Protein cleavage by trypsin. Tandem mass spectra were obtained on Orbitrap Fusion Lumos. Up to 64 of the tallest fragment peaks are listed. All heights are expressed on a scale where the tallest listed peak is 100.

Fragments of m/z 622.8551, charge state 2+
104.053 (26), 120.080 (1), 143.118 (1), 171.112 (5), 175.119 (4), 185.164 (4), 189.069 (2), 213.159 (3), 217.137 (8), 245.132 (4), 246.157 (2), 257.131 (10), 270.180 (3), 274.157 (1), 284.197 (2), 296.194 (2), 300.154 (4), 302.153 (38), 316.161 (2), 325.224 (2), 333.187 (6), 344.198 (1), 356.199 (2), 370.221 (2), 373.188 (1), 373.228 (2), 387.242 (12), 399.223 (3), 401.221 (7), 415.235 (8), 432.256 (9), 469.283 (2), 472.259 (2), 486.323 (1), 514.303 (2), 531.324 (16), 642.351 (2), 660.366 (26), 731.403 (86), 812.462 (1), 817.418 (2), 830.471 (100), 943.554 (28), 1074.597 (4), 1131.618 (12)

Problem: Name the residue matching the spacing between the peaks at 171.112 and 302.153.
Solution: The difference is 131.041, which corresponds to methionine (M), residue mass 131.040.

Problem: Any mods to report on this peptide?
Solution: No modification to report.

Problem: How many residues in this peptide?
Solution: Length: 12 residues.

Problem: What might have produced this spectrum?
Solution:
* LGMIVAEVVSAR (99%)

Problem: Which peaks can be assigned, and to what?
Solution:
830.471	y8
731.403	y7
302.153	b3
943.554	y9
660.366	y6
104.053	imm(M)
531.324	y5
387.242	a4
1131.618	y11
432.256	y4
217.137	int(MI-CO)
415.235	b4
401.221	int(GMIV)
333.187	y3
171.112	b2
175.119	y1
1074.597	y10
300.154	int(VAE)
245.132	int(MI)
185.164	int(IV-CO)
399.223	int(VAEV)
213.159	int(IV)
316.161	y3-NH3
246.157	y2
642.351	y6-H2O
189.069	int(GM)
514.303	b5
284.197	int(IVA)
274.157	a3
344.198	int(MIV)
143.118	a2
812.462	y8-H2O

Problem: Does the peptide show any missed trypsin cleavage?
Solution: The peptide contains none.

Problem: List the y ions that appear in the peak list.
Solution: y1, y2, y3, y4, y5, y6, y7, y8, y9, y10 and y11.

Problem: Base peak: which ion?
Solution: m/z 830.471 = y8; the last 8 residues (VAEVVSAR), charge 1+.

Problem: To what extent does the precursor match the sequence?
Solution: The m/z calculates to 622.8552, so the error is -0.2 ppm.